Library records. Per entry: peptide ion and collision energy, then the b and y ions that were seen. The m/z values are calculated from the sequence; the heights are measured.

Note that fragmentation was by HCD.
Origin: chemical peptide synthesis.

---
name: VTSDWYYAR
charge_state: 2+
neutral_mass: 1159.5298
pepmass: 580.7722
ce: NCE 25
masses: [175.119, 201.123, 246.156, 379.685, 403.182, 409.219, 480.714, 531.238, 572.283, 589.262, 752.325, 758.362, 873.389, 960.421, 1061.469]
heights: [4, 59, 6, 4, 8, 17, 3, 11, 36, 4, 1, 27, 18, 100, 27]
ann: ["y_1", "b_2", "y_2", "y_5++", "b_4", "y_3", "y_7++", "y_8++", "y_4", "b_5", "b_6", "y_5", "y_6", "y_7", "y_8"]

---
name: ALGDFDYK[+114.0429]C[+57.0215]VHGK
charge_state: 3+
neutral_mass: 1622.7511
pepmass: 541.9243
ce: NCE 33
masses: [147.113, 185.128, 204.134, 242.150, 341.193, 421.719, 440.262, 503.250, 560.764, 600.292, 634.298, 691.812, 720.322, 776.864, 842.430, 1005.493, 1120.520]
heights: [17, 41, 54, 4, 57, 9, 19, 41, 26, 55, 38, 32, 100, 12, 53, 40, 33]
ann: ["y_1", "b_2", "y_2", "b_3", "y_3", "y_6++", "y_4", "y_7++", "y_8++", "y_5", "y_9++", "y_10++", "y_11++", "y_12++", "y_6", "y_7", "y_8"]

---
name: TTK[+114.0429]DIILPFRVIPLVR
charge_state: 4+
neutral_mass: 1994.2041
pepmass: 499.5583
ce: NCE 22
masses: [203.103, 242.666, 337.179, 366.238, 393.721, 403.933, 450.263, 484.324, 500.327, 548.853, 560.267, 598.377, 605.395, 661.937, 673.352, 699.909, 756.451, 786.436, 899.520]
heights: [1, 2, 2, 9, 5, 3, 5, 7, 2, 100, 2, 2, 33, 12, 10, 3, 1, 23, 2]
ann: ["b_2", "y_4++", "b_5++", "y_9+++", "b_6++", "y_10+++", "b_7++", "y_4", "y_8++", "y_9++", "b_4", "y_14+++", "y_10++", "y_11++", "b_5", "b_11++", "b_12++", "b_6", "b_7"]

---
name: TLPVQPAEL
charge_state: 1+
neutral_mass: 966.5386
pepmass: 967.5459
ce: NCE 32
masses: [215.139, 261.145, 312.192, 332.182, 411.260, 429.234, 557.293, 753.414]
heights: [9, 11, 12, 9, 4, 100, 14, 33]
ann: ["b_2", "y_2", "b_3", "y_3", "b_4", "y_4", "y_5", "y_7"]

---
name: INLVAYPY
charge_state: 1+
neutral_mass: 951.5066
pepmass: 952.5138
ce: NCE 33
masses: [182.081, 228.134, 279.134, 341.218, 440.287, 442.197, 511.324, 674.387]
heights: [2, 95, 100, 69, 16, 28, 18, 16]
ann: ["y_1", "b_2", "y_2", "b_3", "b_4", "y_3", "b_5", "b_6"]

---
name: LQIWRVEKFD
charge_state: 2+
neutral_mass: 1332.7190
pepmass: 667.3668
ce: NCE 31
masses: [242.150, 281.113, 355.234, 409.208, 463.266, 490.253, 527.314, 538.251, 541.313, 546.795, 600.848, 610.825, 697.414, 793.420, 796.483, 925.525, 979.500, 1053.620, 1092.584, 1220.642]
heights: [100, 37, 12, 15, 4, 2, 12, 4, 4, 17, 67, 23, 10, 12, 8, 38, 44, 42, 65, 6]
ann: ["b_2", "y_2", "b_3", "y_3", "b_7++", "y_7++", "b_8++", "y_4", "b_4", "y_8++", "b_9++", "y_9++", "b_5", "y_6", "b_6", "b_7", "y_7", "b_8", "y_8", "y_9"]

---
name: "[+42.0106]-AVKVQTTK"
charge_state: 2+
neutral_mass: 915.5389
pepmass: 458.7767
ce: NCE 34
masses: [147.113, 213.123, 248.160, 284.676, 335.200, 341.218, 349.208, 352.719, 402.253, 440.287, 477.267, 568.345, 576.335, 669.393, 704.430, 770.441, 803.499]
heights: [37, 11, 25, 2, 2, 7, 32, 49, 35, 20, 26, 9, 100, 5, 73, 1, 14]
ann: ["y_1", "b_2", "y_2", "b_5++", "b_6++", "b_3", "y_3", "y_6++", "y_7++", "b_4", "y_4", "b_5", "y_5", "b_6", "y_6", "b_7", "y_7"]

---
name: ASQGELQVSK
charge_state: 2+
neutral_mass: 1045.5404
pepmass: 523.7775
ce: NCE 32
masses: [147.113, 159.076, 234.145, 287.135, 333.213, 344.156, 444.743, 461.272, 473.199, 488.259, 574.356, 586.283, 703.398, 760.420, 888.479, 975.511]
heights: [10, 18, 34, 2, 26, 3, 9, 19, 2, 5, 24, 1, 12, 100, 14, 3]
ann: ["y_1", "b_2", "y_2", "b_3", "y_3", "b_4", "y_8++", "y_4", "b_5", "y_9++", "y_5", "b_6", "y_6", "y_7", "y_8", "y_9"]

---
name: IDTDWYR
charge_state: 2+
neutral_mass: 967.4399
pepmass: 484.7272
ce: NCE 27
masses: [175.119, 229.118, 330.166, 338.182, 370.672, 445.193, 524.262, 639.289, 740.336, 855.363]
heights: [7, 43, 3, 8, 2, 2, 34, 20, 100, 94]
ann: ["y_1", "b_2", "b_3", "y_2", "y_5++", "b_4", "y_3", "y_4", "y_5", "y_6"]

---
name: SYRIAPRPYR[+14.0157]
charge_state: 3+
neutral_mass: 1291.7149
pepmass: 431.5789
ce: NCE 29
masses: [189.135, 225.129, 251.103, 296.166, 351.706, 352.198, 387.224, 407.204, 422.743, 443.767, 449.251, 471.269, 520.288, 552.801, 591.325]
heights: [43, 15, 10, 2, 12, 14, 24, 21, 51, 85, 100, 3, 18, 14, 53]
ann: ["y_1", "y_3++", "b_2", "b_5++", "y_5++", "y_2", "y_6++", "b_3", "b_7++", "y_7++", "y_3", "b_8++", "b_4", "b_9++", "b_5"]

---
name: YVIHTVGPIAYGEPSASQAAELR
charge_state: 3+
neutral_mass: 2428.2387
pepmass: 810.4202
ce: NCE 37
masses: [175.119, 263.139, 288.203, 385.713, 417.246, 434.240, 488.283, 490.782, 513.282, 515.270, 526.300, 559.320, 614.330, 687.378, 713.398, 770.420, 774.410, 845.448, 867.472, 932.480, 980.556, 1029.532, 1051.594, 1158.575, 1214.657, 1215.596, 1271.678, 1378.660, 1400.721, 1449.697]
heights: [18, 5, 25, 1, 6, 7, 12, 2, 12, 18, 2, 17, 16, 12, 11, 31, 30, 24, 3, 34, 10, 100, 19, 4, 1, 15, 2, 3, 3, 1]
ann: ["y_1", "b_2", "y_2", "b_7++", "y_3", "b_8++", "y_4", "b_9++", "b_4", "y_10++", "b_10++", "y_5", "b_5", "y_6", "b_6", "b_7", "y_7", "y_8", "b_8", "y_9", "b_9", "y_10", "b_10", "y_11", "b_11", "y_12", "b_12", "y_13", "b_13", "y_14"]

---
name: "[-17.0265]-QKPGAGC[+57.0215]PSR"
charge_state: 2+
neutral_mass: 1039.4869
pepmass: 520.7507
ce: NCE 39
masses: [175.119, 240.134, 262.151, 337.187, 359.204, 394.208, 401.187, 465.246, 519.234, 576.256, 647.293, 682.298, 704.314, 801.367]
heights: [8, 31, 1, 5, 23, 2, 99, 5, 9, 44, 34, 3, 100, 82]
ann: ["y_1", "b_2", "y_2", "b_3", "y_3", "b_4", "y_8++", "b_5", "y_4", "y_5", "y_6", "b_7", "y_7", "y_8"]

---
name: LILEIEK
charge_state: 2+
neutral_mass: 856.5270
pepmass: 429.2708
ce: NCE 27
masses: [147.113, 227.175, 276.155, 316.187, 389.239, 518.282, 631.366, 744.450]
heights: [3, 18, 8, 1, 12, 9, 100, 18]
ann: ["y_1", "b_2", "y_2", "y_5++", "y_3", "y_4", "y_5", "y_6"]